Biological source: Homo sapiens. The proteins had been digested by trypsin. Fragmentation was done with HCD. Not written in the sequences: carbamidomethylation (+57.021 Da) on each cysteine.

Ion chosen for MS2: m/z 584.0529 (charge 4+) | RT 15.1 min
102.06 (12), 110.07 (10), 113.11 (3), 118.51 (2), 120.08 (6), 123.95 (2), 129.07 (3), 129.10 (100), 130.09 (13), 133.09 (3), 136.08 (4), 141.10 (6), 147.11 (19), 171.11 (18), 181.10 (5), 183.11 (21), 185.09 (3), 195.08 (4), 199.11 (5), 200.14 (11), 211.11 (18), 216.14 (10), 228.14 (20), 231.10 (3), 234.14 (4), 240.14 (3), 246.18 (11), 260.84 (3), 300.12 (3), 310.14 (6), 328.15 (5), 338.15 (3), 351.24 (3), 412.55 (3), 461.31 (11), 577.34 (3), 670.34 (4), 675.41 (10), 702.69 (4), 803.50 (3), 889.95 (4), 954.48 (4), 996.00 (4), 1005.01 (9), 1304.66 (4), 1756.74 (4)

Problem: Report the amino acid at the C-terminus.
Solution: Residue: lysine (K).

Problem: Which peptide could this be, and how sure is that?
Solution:
1. INPTESTSKAEENEKVDSKVK (prob. 99%)

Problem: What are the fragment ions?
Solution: immonium E = 102.06, y1-H2O = 129.10, y1-NH3 = 130.09, y1 = 147.11, a2 = 200.14, b2-NH3 = 211.11, b2 = 228.14, y2 = 246.18, PTE-H2O internal = 310.14, PTE internal = 328.15, y4 = 461.31, y18³⁺ = 670.34, y6 = 675.41, y19³⁺ = 702.69, y7 = 803.50, y17²⁺ = 954.48, y18-H2O²⁺ = 996.00, y18²⁺ = 1005.01, y11 = 1304.66

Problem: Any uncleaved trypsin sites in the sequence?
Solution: Cleavage did not occur after K9, K15 and K19; the total is 3.

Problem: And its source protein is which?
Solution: Motile sperm domain-containing protein 2 (MOSPD2, Q8NHP6), residues 294 to 314.

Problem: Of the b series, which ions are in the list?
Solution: b2.